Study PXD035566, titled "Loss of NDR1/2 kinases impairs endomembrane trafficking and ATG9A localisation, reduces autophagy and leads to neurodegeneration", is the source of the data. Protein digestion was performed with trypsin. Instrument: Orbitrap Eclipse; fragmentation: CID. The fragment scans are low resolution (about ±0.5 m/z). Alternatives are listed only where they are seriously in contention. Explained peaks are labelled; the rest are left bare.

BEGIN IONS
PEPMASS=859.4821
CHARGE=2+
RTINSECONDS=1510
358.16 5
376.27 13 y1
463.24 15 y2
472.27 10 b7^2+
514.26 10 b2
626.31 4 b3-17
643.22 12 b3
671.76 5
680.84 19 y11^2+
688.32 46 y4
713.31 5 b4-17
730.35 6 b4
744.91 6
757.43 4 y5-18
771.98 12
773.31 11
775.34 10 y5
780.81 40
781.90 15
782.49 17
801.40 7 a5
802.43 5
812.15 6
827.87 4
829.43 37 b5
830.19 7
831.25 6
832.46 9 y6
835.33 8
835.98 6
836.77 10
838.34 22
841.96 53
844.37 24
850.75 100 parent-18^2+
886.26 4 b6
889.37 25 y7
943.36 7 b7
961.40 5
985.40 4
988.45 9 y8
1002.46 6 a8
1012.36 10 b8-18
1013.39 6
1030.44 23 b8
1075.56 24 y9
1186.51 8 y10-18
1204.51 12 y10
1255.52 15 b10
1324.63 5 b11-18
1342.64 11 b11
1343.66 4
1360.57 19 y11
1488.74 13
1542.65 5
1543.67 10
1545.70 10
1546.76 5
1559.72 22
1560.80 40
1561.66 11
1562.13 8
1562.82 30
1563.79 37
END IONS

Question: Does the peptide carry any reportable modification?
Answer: Yes; a TMT 6/10/11-plex tag on the N-terminus and a TMT 6/10/11-plex tag on K12.

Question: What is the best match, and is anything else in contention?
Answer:
  (tmt)-QRESVGGSPQSK(tmt) [99%]

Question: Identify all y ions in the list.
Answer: y1, y2, y4, y5, y6, y7, y8, y9, y10 and y11.

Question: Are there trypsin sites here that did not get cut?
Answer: The missed-cleavage count is 1, with no cut after R2.

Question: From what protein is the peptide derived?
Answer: Dematin (Dmtn, Q9WV69), residues 149 to 160.

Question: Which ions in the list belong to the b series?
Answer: b2, b3, b4, b5, b6, b7, b8, b10 and b11.